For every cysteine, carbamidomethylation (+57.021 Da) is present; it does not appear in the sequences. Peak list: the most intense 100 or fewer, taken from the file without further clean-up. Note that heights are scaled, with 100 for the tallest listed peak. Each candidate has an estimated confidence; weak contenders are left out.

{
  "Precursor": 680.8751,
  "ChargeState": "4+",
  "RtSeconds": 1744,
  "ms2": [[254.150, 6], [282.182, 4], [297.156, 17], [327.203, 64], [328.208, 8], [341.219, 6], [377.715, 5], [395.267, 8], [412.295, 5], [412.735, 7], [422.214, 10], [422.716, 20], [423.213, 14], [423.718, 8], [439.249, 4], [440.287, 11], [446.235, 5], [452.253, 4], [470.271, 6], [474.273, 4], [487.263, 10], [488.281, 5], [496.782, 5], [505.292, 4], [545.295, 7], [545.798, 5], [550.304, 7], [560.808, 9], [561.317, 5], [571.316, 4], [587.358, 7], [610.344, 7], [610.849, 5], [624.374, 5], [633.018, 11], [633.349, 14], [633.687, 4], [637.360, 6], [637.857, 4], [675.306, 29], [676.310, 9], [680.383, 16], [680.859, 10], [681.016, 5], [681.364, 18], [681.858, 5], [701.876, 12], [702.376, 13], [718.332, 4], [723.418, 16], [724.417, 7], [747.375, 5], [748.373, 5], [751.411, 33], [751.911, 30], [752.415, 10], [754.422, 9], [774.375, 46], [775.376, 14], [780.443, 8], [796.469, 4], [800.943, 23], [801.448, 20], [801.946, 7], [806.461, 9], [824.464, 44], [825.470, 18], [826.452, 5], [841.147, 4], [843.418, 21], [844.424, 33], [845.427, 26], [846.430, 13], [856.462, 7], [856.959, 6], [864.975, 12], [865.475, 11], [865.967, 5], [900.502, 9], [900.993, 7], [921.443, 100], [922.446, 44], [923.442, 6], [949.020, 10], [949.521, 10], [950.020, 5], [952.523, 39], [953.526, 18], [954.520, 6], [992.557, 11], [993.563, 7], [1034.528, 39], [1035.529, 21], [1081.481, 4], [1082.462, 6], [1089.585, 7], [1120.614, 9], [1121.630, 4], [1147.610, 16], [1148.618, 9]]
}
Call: AELRPGVTPAQVVEALHPTPAVGGTPR - 99%
Modifications: none; Calculated monoisotopic mass: 2719.4769 Da; Precursor error: -2.1 ppm; Intensity explained: 43%; Bond coverage: 13 of 26; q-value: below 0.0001; From protein: isochorismate synthase (MXAN_3527, Q1D6K2); Location: 324-350; Taxon: Myxococcus xanthus; Precursor neutral mass: 2719.471 Da
Interpreted peaks:
254.150  int PGV
297.156  int PAQ
377.715  y8 2+
412.735  b8 2+
452.253  b9-H2O 2+
470.271  b4
487.263  y5
496.782  b10 2+
545.295  y11 2+
545.798  y11 2+ iso1
550.304  b5-NH3
560.808  b11 2+
610.344  b12 2+
610.849  b12 2+ iso1
633.018  y19 3+
633.349  y19 3+ iso1
633.687  y19 3+ iso2
637.360  y13 2+
637.857  y13 2+ iso1
701.876  y14 2+
702.376  y14 2+ iso1
723.418  b7
724.417  b7 iso1
751.411  y15 2+
751.911  y15 2+ iso1
752.415  y15 2+ iso2
754.422  y8
796.469  a8
800.943  y16 2+
801.448  y16 2+ iso1
801.946  y16 2+ iso2
806.461  b8-H2O
824.464  b8
825.470  b8 iso1
856.462  y17-NH3 2+
856.959  y17-NH3 2+ iso1
864.975  y17 2+
865.475  y17 2+ iso1
900.502  y18 2+
949.020  y19 2+
949.521  y19 2+ iso1
950.020  y19 2+ iso2
952.523  y10
953.526  y10 iso1
992.557  b10
993.563  b10 iso1
1089.585  y11
1120.614  b11
Likely also present: VNLLFVNDAEAR, 2+, precursor 680.87. Ions: b3 327.203, b4 440.287, y4 446.235, b5 587.358, y6 675.306, y7 774.375, y8 921.443, y9 1034.528, y10 1147.610

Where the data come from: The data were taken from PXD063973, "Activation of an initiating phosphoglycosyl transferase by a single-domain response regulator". Sample organism: Myxococcus xanthus DK 1622. Recorded for this sample: strain: DK1622 background; material: cells. The enzyme used for digestion was trypsin. Fragmentation: HCD; instrument: Orbitrap Exploris 480.